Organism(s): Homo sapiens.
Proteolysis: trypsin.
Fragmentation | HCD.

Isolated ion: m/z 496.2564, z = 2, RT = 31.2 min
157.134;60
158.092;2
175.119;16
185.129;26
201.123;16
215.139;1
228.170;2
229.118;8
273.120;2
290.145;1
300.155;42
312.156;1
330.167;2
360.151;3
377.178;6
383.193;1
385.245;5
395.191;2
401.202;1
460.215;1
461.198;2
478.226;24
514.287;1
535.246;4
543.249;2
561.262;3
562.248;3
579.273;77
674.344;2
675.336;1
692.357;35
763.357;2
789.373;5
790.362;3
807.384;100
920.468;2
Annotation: y1 (175.119), y2 (290.145), y3 (377.178), y4 (478.226), y5 (579.273), y6 (692.357), y7 (807.384), y8 (920.468), b2 (185.129), b3 (300.155), b5 (514.287), y1-NH3 (158.092), y2-NH3 (273.120), y3-NH3 (360.151), y4-H2O (460.215), y4-NH3 (461.198), y5-H2O (561.262), y5-NH3 (562.248), y6-H2O (674.344), y6-NH3 (675.336), y7-H2O (789.373), y7-NH3 (790.362), y7-H2O 2+ (395.191), a2 (157.134), internal LD-CO (201.123), internal IT (215.139), internal LD (229.118), internal DIT-H2O (312.156), internal DIT (330.167)
Leading candidate: ALDITTSDR [0.99]
PTMs: none
Precursor error: +0.1 ppm
Intensity explained: 96%
Bonds covered: 8 of 8
From protein: Desert hedgehog protein (DHH, O43323)
Organism: Homo sapiens
Neutral mass: 990.498 Da
Order not fixed by the main ion series: none